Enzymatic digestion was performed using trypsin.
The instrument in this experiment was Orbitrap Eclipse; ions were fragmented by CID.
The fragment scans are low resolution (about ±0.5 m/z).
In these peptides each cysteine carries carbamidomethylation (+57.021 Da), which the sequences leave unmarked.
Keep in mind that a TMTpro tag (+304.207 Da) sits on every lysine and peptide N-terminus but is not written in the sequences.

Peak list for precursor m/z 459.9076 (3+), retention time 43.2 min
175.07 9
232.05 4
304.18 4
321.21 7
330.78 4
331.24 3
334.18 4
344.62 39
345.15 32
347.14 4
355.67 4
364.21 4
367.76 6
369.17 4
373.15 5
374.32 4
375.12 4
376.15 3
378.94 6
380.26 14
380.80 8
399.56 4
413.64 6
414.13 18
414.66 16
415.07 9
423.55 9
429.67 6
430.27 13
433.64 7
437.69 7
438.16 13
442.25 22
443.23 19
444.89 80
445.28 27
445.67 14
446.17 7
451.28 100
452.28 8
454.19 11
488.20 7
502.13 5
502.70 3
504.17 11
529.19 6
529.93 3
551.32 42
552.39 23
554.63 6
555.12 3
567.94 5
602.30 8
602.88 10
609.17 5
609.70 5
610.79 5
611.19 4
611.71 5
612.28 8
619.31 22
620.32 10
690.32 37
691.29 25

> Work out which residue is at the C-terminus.
Arginine, written R.

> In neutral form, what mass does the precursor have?
With 1.00728 as the proton mass, (m/z − 1.00728) × 3 = 1376.701 Da.

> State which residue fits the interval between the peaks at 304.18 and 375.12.
Gap: 70.94 | Match: alanine (A) | Residue mass: 71.04

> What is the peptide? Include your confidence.
FVHADEAER
Probability correct: 99%

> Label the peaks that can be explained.
175.07 y1+
304.18 y2+
344.62 b3++
375.12 y3+
380.26 b4++
414.13 y7++
438.16 b5++
454.19 parent-H2O+++
504.17 y4+
551.32 b2+
619.31 y5+
620.32 y5+ 13C
690.32 y6+

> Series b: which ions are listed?
b2, b3, b4 and b5.